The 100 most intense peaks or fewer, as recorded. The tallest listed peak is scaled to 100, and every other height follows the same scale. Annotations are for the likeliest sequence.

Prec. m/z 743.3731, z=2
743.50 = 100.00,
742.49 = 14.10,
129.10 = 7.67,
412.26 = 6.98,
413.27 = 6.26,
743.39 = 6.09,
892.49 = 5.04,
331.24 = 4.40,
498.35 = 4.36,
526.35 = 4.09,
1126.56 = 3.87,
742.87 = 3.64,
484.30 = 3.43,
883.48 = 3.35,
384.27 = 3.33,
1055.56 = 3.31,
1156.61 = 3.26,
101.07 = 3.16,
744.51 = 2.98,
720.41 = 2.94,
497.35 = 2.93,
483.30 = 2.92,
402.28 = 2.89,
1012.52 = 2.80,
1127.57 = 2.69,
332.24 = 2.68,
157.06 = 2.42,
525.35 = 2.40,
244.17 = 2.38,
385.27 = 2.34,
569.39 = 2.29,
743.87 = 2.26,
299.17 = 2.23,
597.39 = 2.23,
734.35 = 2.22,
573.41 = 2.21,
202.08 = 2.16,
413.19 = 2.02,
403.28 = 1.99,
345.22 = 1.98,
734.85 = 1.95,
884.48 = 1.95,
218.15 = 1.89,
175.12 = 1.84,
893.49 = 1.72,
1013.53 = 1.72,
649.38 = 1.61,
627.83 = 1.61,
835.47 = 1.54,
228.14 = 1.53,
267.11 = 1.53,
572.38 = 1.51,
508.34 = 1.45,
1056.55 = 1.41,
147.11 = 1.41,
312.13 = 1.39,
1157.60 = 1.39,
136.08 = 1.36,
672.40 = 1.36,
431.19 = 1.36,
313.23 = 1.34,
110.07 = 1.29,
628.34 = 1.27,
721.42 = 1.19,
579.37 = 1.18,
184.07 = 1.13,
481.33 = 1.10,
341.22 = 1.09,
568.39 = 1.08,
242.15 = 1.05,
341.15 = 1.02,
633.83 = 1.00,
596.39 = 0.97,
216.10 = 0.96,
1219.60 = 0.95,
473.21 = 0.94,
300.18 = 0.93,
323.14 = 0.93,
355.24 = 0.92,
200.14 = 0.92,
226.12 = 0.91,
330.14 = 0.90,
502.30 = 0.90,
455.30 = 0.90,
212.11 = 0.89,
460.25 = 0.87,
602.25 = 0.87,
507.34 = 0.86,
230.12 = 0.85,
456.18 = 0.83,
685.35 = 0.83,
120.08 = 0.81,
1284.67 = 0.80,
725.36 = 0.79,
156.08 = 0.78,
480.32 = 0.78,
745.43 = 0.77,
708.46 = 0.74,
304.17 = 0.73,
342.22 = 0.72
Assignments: {"147.11": "y1 +K", "244.17": "y2 +P", "345.22": "y3 +T", "460.25": "y4 +D", "672.40": "y6 +VL", "835.47": "y7 +Y", "892.49": "y8 +G", "1055.56": "y9 +Y", "1156.61": "y10 +T", "1284.67": "y11 +Q", "202.08": "b2 +(+57.02)-GS", "330.14": "b3 +Q", "431.19": "b4 +T", "129.10": "y1-18", "633.83": "y11-18^2+", "184.07": "b2-18", "312.13": "b3-18", "413.19": "b4-18", "101.07": "imm. Q", "136.08": "imm. Y", "893.49": "y8 M+1", "1157.60": "y10 M+1"}
Leading candidate: (+57.02)-GSQTYGYVLDTPK
Assignment confidence: 65%
Also possible: none in contention
Measured neutral mass: 1484.732 Da

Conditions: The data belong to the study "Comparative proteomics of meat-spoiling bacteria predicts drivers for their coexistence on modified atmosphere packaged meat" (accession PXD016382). Sample conditions: material: bacterial cells; medium: meat simulation medium; time: exponential growth phase. The digest was prepared with trypsin. Instrument and fragmentation method: Q Exactive HF-X, HCD.